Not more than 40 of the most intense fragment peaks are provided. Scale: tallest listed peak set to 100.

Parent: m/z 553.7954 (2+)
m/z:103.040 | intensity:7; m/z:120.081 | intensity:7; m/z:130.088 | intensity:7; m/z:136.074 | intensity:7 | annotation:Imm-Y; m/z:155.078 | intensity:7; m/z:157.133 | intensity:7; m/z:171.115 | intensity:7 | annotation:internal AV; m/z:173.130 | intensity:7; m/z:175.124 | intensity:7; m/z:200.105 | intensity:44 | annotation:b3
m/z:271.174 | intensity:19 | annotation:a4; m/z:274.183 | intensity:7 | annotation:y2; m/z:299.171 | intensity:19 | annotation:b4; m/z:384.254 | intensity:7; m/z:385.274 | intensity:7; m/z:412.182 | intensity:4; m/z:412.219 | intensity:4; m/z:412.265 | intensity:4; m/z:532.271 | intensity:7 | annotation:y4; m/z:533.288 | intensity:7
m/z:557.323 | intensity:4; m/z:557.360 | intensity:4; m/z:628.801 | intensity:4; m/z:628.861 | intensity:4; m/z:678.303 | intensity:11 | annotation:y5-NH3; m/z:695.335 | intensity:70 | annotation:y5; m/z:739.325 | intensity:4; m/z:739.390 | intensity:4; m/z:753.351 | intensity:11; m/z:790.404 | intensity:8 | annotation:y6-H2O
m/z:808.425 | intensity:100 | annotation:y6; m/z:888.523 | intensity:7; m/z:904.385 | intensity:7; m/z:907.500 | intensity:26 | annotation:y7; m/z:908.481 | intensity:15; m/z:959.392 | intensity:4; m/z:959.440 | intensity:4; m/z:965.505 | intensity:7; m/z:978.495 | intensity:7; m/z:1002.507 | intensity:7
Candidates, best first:
* GAAVIYEEVR - confident, 99%
Modified residues: none
Elemental formula: C49H79N13O16
Theoretical neutral mass: 1105.5768 Da
Mass error: -0.5 ppm
Source protein: ATP-dependent 6-phosphofructokinase (LOC101514136, A0A1S2Z962)
Protein positions: 196-205
Organism: Cicer arietinum
Precursor neutral mass: 1105.576 Da

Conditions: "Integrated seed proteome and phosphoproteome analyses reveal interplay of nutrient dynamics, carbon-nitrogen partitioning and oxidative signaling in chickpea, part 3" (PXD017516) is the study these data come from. Sampled organism(s): Cicer arietinum. Phosphoproteome study of chickpea seeds across three sequential developmental phases (nutrient synthesis, accumulation and utilization), spanning the photoheterotrophic developing seed to mature and germinating seeds. TiO2-enriched phosphopeptides from each phase were analysed in triplicate. Sample conditions: material: seed; extract: TiO2 phosphopeptide enrichment. For digestion, trypsin was used. Analysis was carried out on TripleTOF 6600.